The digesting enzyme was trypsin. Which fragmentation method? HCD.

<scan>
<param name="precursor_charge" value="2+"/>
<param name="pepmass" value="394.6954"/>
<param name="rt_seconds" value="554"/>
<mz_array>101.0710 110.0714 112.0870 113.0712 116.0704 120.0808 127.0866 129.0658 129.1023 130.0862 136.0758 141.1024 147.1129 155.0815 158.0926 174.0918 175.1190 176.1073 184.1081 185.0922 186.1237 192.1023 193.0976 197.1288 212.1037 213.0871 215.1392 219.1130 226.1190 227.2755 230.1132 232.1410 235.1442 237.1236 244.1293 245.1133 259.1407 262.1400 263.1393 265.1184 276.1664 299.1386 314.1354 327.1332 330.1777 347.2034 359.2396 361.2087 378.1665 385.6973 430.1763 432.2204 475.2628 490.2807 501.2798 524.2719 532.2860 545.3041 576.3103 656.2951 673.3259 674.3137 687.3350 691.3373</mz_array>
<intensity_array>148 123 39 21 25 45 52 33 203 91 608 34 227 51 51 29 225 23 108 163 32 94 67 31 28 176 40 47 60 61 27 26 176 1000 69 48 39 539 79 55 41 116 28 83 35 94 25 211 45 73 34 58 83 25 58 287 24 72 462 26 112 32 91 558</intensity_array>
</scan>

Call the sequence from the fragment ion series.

In neutral form, the 2+ precursor at m/z 394.6954 has a mass of 787.376 Da.

Series: y; read from: C-terminus; start: water plus a proton (19.018):
y1 175.1190: +156.1012 = R
y2 276.1664: +101.0474 = T
y3 347.2034: +71.0370 = A
y4 475.2628: +128.0594 = Q
y5 576.3103: +101.0475 = T
y6 691.3373: +115.0270 = D
Difference between MH+ and the last y ion: 97.05 = P

b ions in order from the N-terminus, measured from a proton (1.007):
b2 213.0871: +212.0798 = maybe D + P; order not shown
b3 314.1354: +101.0483 = T

The match is PDTQATR (calculated mass 787.382 Da).

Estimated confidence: fairly high, 90%
Marked peaks: 691.3373 -> y6, 576.3103 -> y5, 175.1190 -> y1, 213.0871 -> b2, 185.0922 -> a2, 101.0710 -> Q immonium, 673.3259 -> y6-H2O, 347.2034 -> y3, 475.2628 -> y4, 385.6973 -> precursor-H2O²⁺, 158.0926 -> y1-NH3, 276.1664 -> y2, 112.0870 -> R-NH3 immonium, 259.1407 -> y2-NH3, 330.1777 -> y3-NH3, 674.3137 -> y6-NH3, 314.1354 -> b3